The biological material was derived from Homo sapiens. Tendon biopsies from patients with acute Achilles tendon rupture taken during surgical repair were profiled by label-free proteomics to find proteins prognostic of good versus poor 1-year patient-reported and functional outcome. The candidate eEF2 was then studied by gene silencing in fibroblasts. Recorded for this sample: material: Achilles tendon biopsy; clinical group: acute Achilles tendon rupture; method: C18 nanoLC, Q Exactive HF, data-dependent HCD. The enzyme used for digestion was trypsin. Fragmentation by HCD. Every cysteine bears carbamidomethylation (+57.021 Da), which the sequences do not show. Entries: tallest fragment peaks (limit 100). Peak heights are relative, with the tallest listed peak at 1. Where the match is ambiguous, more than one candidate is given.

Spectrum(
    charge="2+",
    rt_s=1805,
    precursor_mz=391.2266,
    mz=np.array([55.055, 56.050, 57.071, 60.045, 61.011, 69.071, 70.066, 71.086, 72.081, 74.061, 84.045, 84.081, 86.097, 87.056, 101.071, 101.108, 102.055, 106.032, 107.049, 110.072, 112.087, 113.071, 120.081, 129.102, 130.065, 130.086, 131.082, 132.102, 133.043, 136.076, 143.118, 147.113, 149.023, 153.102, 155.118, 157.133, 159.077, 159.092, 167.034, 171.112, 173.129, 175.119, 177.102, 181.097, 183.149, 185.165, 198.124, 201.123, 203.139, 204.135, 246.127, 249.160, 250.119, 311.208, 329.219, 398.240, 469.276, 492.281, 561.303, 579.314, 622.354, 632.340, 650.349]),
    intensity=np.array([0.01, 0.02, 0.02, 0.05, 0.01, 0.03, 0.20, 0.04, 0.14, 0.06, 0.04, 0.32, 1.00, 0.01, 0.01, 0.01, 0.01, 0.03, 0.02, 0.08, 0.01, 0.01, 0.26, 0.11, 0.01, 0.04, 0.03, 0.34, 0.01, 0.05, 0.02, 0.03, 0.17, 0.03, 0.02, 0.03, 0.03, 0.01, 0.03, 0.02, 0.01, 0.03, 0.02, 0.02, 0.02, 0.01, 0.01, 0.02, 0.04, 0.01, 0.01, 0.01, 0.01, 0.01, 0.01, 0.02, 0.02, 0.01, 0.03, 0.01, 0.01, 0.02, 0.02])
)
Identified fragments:
| m/z | ion |
|---|---|
| 132.102 | y1 |
| 203.139 | y2 |
| 329.219 | b3 |
| 492.281 | b4 |
| 579.314 | b5 |
| 650.349 | b6 |
| 198.124 | b2-H2O |
| 311.208 | b3-H2O |
| 561.303 | b5-H2O |
| 632.340 | b6-H2O |
| 101.108 | a1 |
| 622.354 | a6 |
| 131.082 | SA-CO internal |
| 159.077 | SA internal |
| 173.129 | SL-CO internal |
| 201.123 | SL internal |
| 60.045 | immonium S |
| 84.081 | immonium K-NH3 |
| 86.097 | immonium L/I |
| 136.076 | immonium Y |
Best match: KSLYSAI
Assignment confidence: 0.90
Modified residues: none; Error: +0.6 ppm; Matched intensity: 54%; Backbone bonds with an ion: 4 of 6; Neutral mass: 780.439 Da; Termini: one end was not made by the enzyme